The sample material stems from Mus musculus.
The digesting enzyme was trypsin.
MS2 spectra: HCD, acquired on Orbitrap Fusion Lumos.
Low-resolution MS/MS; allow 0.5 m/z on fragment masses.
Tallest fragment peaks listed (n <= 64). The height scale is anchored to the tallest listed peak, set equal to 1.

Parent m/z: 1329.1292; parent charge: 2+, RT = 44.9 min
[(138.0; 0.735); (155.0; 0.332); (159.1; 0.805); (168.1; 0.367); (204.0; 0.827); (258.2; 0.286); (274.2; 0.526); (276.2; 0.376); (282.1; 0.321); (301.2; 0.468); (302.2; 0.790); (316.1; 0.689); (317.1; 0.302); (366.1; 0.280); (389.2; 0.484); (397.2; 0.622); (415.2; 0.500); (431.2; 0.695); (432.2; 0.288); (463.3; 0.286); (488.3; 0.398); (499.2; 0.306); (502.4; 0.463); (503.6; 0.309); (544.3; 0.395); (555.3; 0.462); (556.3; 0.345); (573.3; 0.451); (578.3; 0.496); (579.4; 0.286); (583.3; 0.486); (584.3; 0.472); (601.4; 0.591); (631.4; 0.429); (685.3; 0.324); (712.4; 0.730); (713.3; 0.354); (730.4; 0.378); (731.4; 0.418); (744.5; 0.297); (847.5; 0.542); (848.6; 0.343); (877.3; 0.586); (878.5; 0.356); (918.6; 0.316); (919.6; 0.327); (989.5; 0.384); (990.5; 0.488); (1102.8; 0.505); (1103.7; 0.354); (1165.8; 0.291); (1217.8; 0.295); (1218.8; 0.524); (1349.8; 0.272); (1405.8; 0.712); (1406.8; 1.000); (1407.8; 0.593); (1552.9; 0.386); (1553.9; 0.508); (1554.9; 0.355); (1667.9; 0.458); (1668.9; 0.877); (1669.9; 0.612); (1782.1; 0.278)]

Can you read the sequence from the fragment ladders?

Taking the precursor at m/z 1329.1292 with its charge of 2+, we get a neutral mass of 2656.244 Da.

y ions, from the C-terminus, starting at water plus a proton (19.018):
y2 276.2: +257.2 = tentatively A + W, or E + K/Q, or R + T, order unknown
y3 389.2: +113.0 = L/I
y4 502.4: +113.2 = L/I
y5 631.4: +129.0 = E
y6 744.5: +113.1 = L/I
y7 847.5: +103.0 = C
y8 918.6: +71.1 = A
y9 989.5: +70.9 = A
y10 1102.8: +113.3 = L/I
y11 1217.8: +115.0 = D
y13 1405.8: +188.0 = tentatively G + M, or S + T, order unknown
y14 1552.9: +147.1 = F
y15 1667.9: +115.0 = D
Beyond the last y ion, up to the whole peptide (MH+): 989.4 = a gap of unknown composition

Start at 1.007 (a proton) and follow the b series from the N-terminus:
b(n) 415.2: +414.2 = a gap of unknown composition
b(n) 601.4: +186.2 = W
b(n) 730.4: +129.0 = E
b(n) 877.3: +146.9 = F
b(n) 990.5: +113.2 = L/I
b(n) 1668.9: +678.4 = a gap of unknown composition

What the steps support is [414.2]WEFLDF[188.0]DLAACLELL[257.2]; they leave the rest open. L = Leu or Ile.

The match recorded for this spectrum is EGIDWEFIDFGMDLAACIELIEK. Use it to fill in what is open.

414.2 Da is EGID, whose residues add up to 414.175.
188.0 Da is GM, whose residues add up to 188.062.
257.2 Da is EK, whose residues add up to 257.138.
Whole peptide: calculated 2656.244 Da, measured 2656.244.

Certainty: confident
Peak assignments:
| m/z | ion |
|---|---|
| 276.2 | y2 |
| 389.2 | y3 |
| 502.4 | y4 |
| 631.4 | y5 |
| 744.5 | y6 |
| 847.5 | y7 |
| 918.6 | y8 |
| 989.5 | y9 |
| 1102.8 | y10 |
| 1217.8 | y11 |
| 1405.8 | y13 |
| 1552.9 | y14 |
| 1667.9 | y15 |
| 415.2 | b4 |
| 601.4 | b5 |
| 730.4 | b6 |
| 877.3 | b7 |
| 990.5 | b8 |
| 1668.9 | b14 |
| 258.2 | y2-H2O |
| 282.1 | b3-H2O |
| 397.2 | b4-H2O |
| 583.3 | b5-H2O |
| 712.4 | b6-H2O |
| 713.3 | b6-H2O iso1 |
| 848.6 | y7 iso1 |
| 878.5 | b7 iso1 |
| 1103.7 | y10 iso1 |
| 1669.9 | b14 iso1 |